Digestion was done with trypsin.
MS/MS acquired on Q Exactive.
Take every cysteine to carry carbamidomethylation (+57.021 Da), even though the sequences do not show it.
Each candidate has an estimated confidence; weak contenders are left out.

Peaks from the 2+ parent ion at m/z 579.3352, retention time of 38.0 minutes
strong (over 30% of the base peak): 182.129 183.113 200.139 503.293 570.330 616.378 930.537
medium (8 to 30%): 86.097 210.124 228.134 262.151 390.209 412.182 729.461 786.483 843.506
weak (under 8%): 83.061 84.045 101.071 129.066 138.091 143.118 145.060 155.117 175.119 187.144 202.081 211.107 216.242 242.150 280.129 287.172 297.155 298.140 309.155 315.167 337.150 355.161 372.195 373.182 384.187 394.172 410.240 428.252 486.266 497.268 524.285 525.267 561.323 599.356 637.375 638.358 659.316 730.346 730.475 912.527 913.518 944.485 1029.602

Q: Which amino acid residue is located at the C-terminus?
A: R, arginine.

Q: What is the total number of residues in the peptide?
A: Peptide length = 11 residues.

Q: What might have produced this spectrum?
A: {"QVSGGLLLQSR": 0.99}

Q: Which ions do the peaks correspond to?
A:
930.54,y9
200.14,a2
570.33,parent-H2O^2
503.29,y4
616.38,y5
412.18,b5-NH3
843.51,y8
390.21,y3
210.12,b2-H2O
228.13,b2
786.48,y7
86.10,imm. L/I
262.15,y2
729.46,y6
315.17,b3
175.12,y1
355.16,b4-NH3
211.11,b2-NH3
101.07,a1
525.27,b6-NH3
297.16,b3-H2O
1029.60,y10
202.08,int. SGG
298.14,b3-NH3
287.17,a3
486.27,y4-NH3
84.05,imm. Q-NH3
373.18,y3-NH3
912.53,y9-H2O
524.29,b6-H2O
913.52,y9-NH3
145.06,int. SG
599.36,y5-NH3
372.20,y3-H2O
242.15,int. LQ